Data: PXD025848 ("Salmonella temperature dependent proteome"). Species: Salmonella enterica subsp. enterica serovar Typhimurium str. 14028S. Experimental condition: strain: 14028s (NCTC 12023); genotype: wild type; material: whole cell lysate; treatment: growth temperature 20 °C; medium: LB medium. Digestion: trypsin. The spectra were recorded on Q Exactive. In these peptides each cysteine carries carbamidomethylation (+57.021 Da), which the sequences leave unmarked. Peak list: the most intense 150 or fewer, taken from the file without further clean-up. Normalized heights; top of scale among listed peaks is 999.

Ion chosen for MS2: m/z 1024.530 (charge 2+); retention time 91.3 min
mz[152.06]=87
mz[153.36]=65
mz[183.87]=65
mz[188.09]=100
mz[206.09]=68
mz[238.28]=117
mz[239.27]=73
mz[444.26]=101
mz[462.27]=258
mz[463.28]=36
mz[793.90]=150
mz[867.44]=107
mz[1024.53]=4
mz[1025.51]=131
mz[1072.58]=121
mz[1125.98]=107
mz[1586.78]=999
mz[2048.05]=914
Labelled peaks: 1072.58 y12, 1586.78 y16, 793.90 y16(2+), 867.44 y17(2+), 462.27 b4, 444.26 b4-18, 1024.53 precursor(2+), 2048.05 precursor, 463.28 b4 M+1
Proposed peptides: {"SVKFPQCEGLDAAGIAASVK": "toss-up, 60%"}